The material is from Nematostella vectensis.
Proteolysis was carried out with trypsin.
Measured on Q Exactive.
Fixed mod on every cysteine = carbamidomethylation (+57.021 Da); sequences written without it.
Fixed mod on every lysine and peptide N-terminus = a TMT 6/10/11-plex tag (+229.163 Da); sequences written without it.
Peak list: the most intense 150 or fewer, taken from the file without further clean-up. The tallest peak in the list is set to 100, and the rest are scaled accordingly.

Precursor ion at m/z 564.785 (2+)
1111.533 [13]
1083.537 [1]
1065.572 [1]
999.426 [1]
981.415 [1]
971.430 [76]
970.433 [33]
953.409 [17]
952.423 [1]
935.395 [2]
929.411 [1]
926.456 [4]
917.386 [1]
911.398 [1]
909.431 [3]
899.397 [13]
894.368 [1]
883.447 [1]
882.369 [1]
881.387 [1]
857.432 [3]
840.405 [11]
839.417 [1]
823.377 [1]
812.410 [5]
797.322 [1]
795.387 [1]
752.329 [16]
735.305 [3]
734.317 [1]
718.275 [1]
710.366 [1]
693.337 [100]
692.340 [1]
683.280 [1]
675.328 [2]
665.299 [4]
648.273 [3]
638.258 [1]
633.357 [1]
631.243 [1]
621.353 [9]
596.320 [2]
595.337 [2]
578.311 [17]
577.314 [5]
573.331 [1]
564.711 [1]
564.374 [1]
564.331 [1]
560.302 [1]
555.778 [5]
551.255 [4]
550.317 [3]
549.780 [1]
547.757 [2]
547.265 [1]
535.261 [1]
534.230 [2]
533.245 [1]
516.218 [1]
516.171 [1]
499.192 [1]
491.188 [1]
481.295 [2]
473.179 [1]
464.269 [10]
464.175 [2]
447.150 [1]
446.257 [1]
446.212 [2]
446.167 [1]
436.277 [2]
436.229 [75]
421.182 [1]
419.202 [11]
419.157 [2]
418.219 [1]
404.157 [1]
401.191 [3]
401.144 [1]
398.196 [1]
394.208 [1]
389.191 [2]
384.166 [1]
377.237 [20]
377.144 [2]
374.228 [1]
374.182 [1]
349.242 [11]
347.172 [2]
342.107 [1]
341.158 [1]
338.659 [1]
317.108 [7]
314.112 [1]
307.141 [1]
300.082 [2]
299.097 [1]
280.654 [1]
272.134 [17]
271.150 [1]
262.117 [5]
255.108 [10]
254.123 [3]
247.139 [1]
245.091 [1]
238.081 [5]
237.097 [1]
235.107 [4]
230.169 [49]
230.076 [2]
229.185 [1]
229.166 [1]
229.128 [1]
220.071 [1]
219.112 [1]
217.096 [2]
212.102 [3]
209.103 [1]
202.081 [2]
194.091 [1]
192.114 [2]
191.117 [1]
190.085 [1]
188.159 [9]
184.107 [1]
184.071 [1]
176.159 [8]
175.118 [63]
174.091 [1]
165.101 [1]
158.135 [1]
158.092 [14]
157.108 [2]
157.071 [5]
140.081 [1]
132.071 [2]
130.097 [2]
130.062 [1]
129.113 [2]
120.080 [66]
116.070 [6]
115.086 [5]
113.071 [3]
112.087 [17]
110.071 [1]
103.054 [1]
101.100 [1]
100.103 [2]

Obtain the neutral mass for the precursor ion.
1127.555 Da, obtained as 2 × (m/z − 1.00728).

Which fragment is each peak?
y1 175.118 | y3 436.229 | y4 551.255 | y5 665.299 | y6 752.329 | b1 377.237 | b2 464.269 | b3 578.311 | b4 693.337 | b5 840.405 | y1-H2O 157.108 | y1-NH3 158.092 | y2-H2O 271.150 | y2-NH3 272.134 | y3-H2O 418.219 | y3-NH3 419.202 | y4-H2O 533.245 | y4-NH3 534.230 | y5-NH3 648.273 | y6-H2O 734.317 | y6-NH3 735.305 | b2-H2O 446.257 | b3-H2O 560.302 | b4-H2O 675.328 | b5-NH3 823.377 | a1 349.242 | a2 436.277 | a3 550.317 | a5 812.410 | p-H2O++ 555.778 | internal-SN-H2O 184.071 | internal-SN 202.081 | internal-ND 230.076 | internal-FN 262.117 | internal-SND-H2O 299.097 | internal-SND 317.108 | internal-NDF 377.144 | internal-SNDF 464.175 | internal-NDFN 491.188 | imm R-NH3 112.087 | imm F 120.080 | imm R 129.113 | intact tag 230.169

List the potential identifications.
FSNDFNR
Confidence: 99%
Other contenders: -

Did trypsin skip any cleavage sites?
None were missed.

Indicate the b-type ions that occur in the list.
b1, b2, b3, b4 and b5.